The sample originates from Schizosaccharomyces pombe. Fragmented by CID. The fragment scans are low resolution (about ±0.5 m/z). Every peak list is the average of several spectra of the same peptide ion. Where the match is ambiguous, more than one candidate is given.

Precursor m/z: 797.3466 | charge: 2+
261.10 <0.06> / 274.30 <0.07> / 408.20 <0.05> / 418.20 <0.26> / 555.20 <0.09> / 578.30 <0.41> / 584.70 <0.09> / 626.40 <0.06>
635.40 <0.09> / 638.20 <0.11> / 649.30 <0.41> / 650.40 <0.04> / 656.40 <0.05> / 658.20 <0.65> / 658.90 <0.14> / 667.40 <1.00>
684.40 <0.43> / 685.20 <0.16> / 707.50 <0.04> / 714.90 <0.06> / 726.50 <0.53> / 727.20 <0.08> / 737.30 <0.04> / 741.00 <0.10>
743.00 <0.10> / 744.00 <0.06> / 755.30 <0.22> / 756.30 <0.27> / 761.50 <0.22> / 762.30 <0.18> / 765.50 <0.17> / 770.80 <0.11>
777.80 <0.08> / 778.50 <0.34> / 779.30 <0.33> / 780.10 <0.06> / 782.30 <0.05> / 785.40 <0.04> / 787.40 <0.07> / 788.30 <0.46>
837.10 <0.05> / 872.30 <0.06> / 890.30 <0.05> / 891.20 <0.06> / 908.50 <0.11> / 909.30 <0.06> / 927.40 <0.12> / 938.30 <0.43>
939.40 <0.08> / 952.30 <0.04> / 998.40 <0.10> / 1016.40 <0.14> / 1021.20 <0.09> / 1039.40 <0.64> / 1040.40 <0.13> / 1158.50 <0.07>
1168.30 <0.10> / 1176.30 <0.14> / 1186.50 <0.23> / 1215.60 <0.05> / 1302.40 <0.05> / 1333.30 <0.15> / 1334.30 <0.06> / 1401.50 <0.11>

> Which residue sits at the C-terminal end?
Arginine (R).

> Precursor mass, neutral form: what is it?
Result 1592.679 Da; calc: (m/z − 1.00728) × 2.

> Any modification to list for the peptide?
The answer is yes: oxidation on M4, carbamidomethylation on C6 and carbamidomethylation on C9.

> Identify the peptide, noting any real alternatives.
IFFM(ox)TC(cam)EAC(cam)GSVR
Posterior probability: 0.99

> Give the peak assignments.
261.10 (b2); 274.30 (y2); 408.20 (b3); 418.20 (y4); 555.20 (b4); 578.30 (y5); 584.70 (y10-H2O++); 638.20 (b5-H2O); 649.30 (y6); 650.40 (y6 isotope); 656.40 (b5); 667.40 (y11++); 741.00 (y12++); 778.50 (y7); 788.30 (precursor-H2O++); 927.40 (b7-H2O); 938.30 (y8); 939.40 (y8 isotope); 998.40 (b8-H2O); 1016.40 (b8); 1039.40 (y9); 1040.40 (y9 isotope); 1158.50 (b9-H2O); 1168.30 (y10-H2O); 1176.30 (b9); 1186.50 (y10); 1215.60 (b10-H2O); 1302.40 (b11-H2O); 1333.30 (y11); 1334.30 (y11 isotope); 1401.50 (b12-H2O)

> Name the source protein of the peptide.
Probable eukaryotic translation initiation factor 2 subunit beta (tif212, P56329), residues 289 to 301.

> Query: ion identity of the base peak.
Peak m/z 667.40 -> y11++: the last 11 residues (FMTCEACGSVR), charge 2+.

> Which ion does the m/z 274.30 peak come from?
The ion observed at m/z 274.30 is y2. It represents the last 2 residues (VR), charge 1+.

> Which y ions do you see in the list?
y2, y4, y5, y6, y7, y8, y9, y10, y11 and y12.